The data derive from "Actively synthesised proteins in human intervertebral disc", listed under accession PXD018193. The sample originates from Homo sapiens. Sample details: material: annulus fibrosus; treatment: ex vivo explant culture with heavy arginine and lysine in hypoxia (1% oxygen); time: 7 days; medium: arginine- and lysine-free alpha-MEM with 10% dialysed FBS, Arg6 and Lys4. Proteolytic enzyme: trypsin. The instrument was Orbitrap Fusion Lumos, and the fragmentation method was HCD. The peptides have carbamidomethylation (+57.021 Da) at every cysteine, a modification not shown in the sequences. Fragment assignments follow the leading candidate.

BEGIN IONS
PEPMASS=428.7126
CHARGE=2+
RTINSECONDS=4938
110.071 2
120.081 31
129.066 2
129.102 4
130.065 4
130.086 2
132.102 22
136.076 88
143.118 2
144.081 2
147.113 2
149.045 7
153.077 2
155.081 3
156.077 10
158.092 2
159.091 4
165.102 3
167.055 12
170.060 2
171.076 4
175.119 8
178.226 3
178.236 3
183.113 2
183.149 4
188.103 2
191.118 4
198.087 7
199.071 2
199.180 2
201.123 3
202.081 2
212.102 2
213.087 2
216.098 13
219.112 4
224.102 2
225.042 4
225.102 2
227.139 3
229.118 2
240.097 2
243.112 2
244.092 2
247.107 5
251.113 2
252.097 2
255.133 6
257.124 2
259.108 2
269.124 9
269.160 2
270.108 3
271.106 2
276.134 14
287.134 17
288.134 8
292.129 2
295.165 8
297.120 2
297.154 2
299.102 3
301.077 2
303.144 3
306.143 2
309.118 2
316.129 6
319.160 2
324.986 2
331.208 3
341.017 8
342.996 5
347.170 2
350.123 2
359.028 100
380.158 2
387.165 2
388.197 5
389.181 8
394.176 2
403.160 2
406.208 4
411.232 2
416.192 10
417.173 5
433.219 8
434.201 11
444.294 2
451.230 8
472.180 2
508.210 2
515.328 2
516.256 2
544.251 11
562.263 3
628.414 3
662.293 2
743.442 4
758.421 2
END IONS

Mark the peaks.
y1 132.102
y2 295.165
b2 216.098
b3 287.134
b4 434.201
b5 562.263
b2-H2O 198.087
b2-NH3 199.071
b3-H2O 269.124
b3-NH3 270.108
b4-H2O 416.192
b4-NH3 417.173
b5-H2O 544.251
a2 188.103
a4 406.208
int. SAF-H2O 288.134
int. SAF 306.143
int. AFQ 347.170
immonium F 120.081
immonium Y 136.076

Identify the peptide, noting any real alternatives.
1. QSAFQYL (0.95)